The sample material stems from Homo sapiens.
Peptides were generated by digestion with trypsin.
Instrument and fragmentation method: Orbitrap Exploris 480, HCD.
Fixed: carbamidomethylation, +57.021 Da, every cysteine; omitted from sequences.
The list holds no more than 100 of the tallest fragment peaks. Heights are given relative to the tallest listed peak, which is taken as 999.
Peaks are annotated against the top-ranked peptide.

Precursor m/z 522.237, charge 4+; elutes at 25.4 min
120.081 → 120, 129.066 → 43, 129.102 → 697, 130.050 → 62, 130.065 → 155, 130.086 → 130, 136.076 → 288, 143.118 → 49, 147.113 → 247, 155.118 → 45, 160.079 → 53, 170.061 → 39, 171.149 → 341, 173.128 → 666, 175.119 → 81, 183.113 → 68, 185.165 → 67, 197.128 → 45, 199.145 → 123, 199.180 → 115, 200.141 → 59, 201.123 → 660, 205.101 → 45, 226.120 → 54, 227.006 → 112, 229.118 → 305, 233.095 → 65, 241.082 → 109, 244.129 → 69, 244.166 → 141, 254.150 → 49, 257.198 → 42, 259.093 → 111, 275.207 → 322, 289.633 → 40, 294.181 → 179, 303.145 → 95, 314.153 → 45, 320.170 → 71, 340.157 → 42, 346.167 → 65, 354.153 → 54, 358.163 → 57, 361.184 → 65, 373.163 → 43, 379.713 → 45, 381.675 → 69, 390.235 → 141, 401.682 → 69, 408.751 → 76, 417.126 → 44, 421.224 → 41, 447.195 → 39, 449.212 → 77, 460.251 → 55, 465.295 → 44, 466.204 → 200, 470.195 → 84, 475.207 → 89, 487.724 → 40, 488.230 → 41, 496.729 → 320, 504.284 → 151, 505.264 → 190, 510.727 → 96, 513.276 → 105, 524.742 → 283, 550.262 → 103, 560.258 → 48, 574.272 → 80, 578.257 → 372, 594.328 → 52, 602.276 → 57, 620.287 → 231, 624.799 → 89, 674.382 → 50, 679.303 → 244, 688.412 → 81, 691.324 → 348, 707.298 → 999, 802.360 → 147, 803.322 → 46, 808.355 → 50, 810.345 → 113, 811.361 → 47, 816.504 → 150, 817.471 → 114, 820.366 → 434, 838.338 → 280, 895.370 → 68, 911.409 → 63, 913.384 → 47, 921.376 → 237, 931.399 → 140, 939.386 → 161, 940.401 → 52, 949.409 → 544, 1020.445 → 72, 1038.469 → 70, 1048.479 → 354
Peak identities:
- y1-H2O+, 129.102
- y1-NH3+, 130.086
- Imm-Y, 136.076
- y1+, 147.113
- int(VV-CO), 171.149
- int(TV-CO), 173.128
- int(TV-H2O), 183.113
- int(VV), 199.145
- int(TV), 201.123
- int(MT-CO), 205.101
- int(VE), 229.118
- int(MT), 233.095
- int(EE-H2O), 241.082
- y4-H2O++, 244.129
- y2-H2O+, 257.198
- int(EE), 259.093
- y2+, 275.207
- b4++, 289.633
- b2-NH3+, 303.145
- b2+, 320.170
- y6++, 346.167
- b5++, 354.153
- int(VEE), 358.163
- y3+, 390.235
- y7-H2O++, 401.682
- int(ADDD), 417.126
- a3+, 421.224
- b3+, 449.212
- y8-H2O++, 466.204
- b7++, 470.195
- y8++, 475.207
- y4-NH3+, 488.230
- y4+, 505.264
- b8-H2O++, 510.727
- y9++, 524.742
- a4+, 550.262
- b9-H2O++, 560.258
- y10++, 574.272
- b4+, 578.257
- y5-H2O+, 602.276
- y5+, 620.287
- y11++, 624.799
- a5+, 679.303
- y6+, 691.324
- b5+, 707.298
- y7-H2O+, 802.360
- a6+, 810.345
- y7+, 820.366
- b6+, 838.338
- b7-H2O+, 921.376
- y8-H2O+, 931.399
- b7+, 939.386
- y8+, 949.409
- b8-H2O+, 1020.445
- y9+, 1048.479
Possible peptides: {"YREEEMTVVEEADDDKK": "99%"}
Modifications: none | Matched intensity: 76% | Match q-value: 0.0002 | Protein: Beta-catenin-like protein 1 (CTNNBL1, Q8WYA6) | Protein's organism: Homo sapiens | Observed mass: 2084.919 Da | Residues the ladder does not order: Y1-R2